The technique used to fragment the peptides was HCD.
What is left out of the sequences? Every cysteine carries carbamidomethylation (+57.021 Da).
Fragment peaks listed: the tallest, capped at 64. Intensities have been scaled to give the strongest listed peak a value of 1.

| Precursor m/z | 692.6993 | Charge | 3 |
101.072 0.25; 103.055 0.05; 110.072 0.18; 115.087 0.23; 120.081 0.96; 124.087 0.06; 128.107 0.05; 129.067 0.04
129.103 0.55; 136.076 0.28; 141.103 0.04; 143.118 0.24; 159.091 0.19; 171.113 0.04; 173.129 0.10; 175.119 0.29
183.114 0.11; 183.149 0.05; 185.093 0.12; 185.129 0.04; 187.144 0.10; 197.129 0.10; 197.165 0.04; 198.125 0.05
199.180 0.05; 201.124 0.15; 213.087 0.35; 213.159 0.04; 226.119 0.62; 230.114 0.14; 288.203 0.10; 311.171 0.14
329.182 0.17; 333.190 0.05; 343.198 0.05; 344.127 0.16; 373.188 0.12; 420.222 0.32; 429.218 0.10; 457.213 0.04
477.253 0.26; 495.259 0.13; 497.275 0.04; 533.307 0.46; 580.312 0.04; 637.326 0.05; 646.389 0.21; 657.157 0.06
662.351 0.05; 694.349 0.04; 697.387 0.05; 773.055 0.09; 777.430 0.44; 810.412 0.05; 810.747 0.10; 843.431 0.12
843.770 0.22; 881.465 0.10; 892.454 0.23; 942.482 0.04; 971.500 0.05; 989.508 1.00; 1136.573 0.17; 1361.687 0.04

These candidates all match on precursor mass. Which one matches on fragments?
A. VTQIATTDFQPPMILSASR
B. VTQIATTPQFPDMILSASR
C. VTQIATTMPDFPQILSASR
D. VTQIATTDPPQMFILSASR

Answer: B, VTQIATTPQFPDMILSASR.

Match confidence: 0.99
Peak labels:
m/z 175.12: y1+
m/z 333.19: y3+
m/z 420.22: y4+
m/z 533.31: y5+
m/z 646.39: y6+
m/z 777.43: y7+
m/z 892.45: y8+
m/z 989.51: y9+
m/z 495.26: y9++
m/z 1136.57: y10+
m/z 1361.69: y12+
m/z 201.12: b2+
m/z 329.18: b3+
m/z 971.50: y9-H2O+
m/z 183.11: b2-H2O+
m/z 311.17: b3-H2O+
m/z 697.39: b7-H2O+
m/z 173.13: a2+
m/z 185.09: internal-PD-CO
m/z 185.13: internal-IA
m/z 198.13: internal-PQ-CO
m/z 213.09: internal-PD
m/z 226.12: internal-PQ
m/z 230.11: internal-TQ
m/z 343.20: internal-TQI
m/z 344.13: internal-PDM
m/z 373.19: internal-PQF
m/z 457.21: internal-PDMI
m/z 101.07: immonium Q
m/z 120.08: immonium F